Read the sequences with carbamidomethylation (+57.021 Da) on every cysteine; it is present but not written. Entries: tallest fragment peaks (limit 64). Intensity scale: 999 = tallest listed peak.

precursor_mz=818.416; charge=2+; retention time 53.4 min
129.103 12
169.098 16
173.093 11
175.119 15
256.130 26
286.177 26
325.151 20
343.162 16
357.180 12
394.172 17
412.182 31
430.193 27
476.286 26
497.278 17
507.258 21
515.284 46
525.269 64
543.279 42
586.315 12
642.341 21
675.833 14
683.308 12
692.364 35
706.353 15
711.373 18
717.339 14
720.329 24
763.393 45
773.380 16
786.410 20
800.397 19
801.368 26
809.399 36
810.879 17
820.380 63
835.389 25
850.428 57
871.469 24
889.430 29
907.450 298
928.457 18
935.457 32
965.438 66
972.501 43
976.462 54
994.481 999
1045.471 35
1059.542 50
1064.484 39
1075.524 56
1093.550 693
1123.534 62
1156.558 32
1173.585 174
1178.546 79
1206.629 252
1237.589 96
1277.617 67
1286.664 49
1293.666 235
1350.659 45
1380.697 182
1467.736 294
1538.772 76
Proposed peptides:
* PASSSLVSGSASETVTR [99%]
Modifications: none
Monoisotopic mass: 1634.8111 Da
Matched intensity: 72%
Bond coverage: 13 of 16
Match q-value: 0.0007
Taxon: Toxoplasma gondii
Order taken from the database: S12-E13, T14-T16
Annotation: b2 (169.098), y1 (175.119), b3 (256.130), b4-H2O (325.151), b4 (343.162), b5-H2O (412.182), b5 (430.193), y4 (476.286), a6 (515.284), b6-H2O (525.269), b6 (543.279), b7 (642.341), y6 (692.364), b8-H2O (711.373), y7 (763.393), y8 (850.428), y9-H2O (889.430), y9 (907.450), y10-H2O (976.462), y10 (994.481), y11 (1093.550), y12 (1206.629), y13 (1293.666), y14 (1380.697), y15 (1467.736), y16 (1538.772)

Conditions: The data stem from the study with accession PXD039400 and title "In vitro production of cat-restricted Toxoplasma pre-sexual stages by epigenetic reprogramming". Species listed for the study: Homo sapiens and Toxoplasma gondii RH. Peptides were generated by digestion with trypsin. Instrument | Q Exactive HF.